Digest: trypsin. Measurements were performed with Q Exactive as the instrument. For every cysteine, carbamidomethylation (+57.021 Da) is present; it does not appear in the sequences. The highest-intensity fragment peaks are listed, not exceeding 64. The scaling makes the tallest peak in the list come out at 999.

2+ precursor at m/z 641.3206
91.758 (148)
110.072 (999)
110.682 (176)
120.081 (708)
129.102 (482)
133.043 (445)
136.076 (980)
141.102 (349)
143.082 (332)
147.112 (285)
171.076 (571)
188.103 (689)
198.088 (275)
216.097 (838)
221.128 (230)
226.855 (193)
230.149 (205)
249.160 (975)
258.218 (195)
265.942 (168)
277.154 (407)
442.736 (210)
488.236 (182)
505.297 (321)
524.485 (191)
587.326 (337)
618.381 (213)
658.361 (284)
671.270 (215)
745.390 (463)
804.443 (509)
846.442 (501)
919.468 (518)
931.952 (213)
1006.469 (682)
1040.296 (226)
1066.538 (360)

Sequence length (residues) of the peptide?
The peptide is 11 residues long.

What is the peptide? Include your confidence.
NTFDGELTKEK
Est. probability: 99%

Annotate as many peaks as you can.
147.112 y1, 505.297 y4, 618.381 y5, 804.443 y7, 919.468 y8, 1066.538 y9, 216.097 b2, 129.102 y1-H2O, 198.088 b2-H2O, 188.103 a2, 120.081 imm. F
Apparently also in the isolation window: YICTSAAVQNR (2+, m/z 641.81): 277.154 b2, 587.326 y5, 658.361 y6, 745.390 y7, 846.442 y8, 1006.469 y9